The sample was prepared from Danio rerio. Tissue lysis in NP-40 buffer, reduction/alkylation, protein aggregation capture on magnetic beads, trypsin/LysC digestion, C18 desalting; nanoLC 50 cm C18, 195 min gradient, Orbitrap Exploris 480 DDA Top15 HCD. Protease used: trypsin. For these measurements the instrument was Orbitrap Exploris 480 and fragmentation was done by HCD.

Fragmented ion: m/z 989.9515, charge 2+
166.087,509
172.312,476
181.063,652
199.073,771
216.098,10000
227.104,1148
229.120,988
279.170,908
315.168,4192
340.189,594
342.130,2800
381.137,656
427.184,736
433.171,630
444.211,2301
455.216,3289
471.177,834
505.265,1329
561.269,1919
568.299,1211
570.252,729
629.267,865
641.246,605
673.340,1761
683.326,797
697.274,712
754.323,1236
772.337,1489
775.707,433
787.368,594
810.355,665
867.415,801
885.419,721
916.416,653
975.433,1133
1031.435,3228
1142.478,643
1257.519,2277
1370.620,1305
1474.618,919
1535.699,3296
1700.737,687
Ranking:
- SQVEPGDYKPEEDPEIF: probable
Precursor mass error: +2.1 ppm
Explained intensity: 63%
Bonds covered: 7 of 16
Source protein: Phosphatidylinositol transfer protein beta isoform (pitpnb, F1QRW4)
Position in protein: 147-163
Organism: Danio rerio
Neutral mass: 1977.888 Da
Termini: one end was not made by the enzyme
Ions assigned: 216.098 -> b2, 315.168 -> b3, 1535.699 -> y13, 455.216 -> int DPEI, 342.130 -> int EDP, 444.211 -> b4, 561.269 -> int PGDYK, 505.265 -> y4, 227.104 -> int EP, 975.433 -> y8, 229.120 -> int VE, 279.170 -> y2, 471.177 -> int PEED, 199.073 -> b2-NH3, 427.184 -> b4-NH3, 697.274 -> int PEEDPE, 1700.737 -> b15, 433.171 -> int PGDY, 340.189 -> int PEI, 166.087 -> y1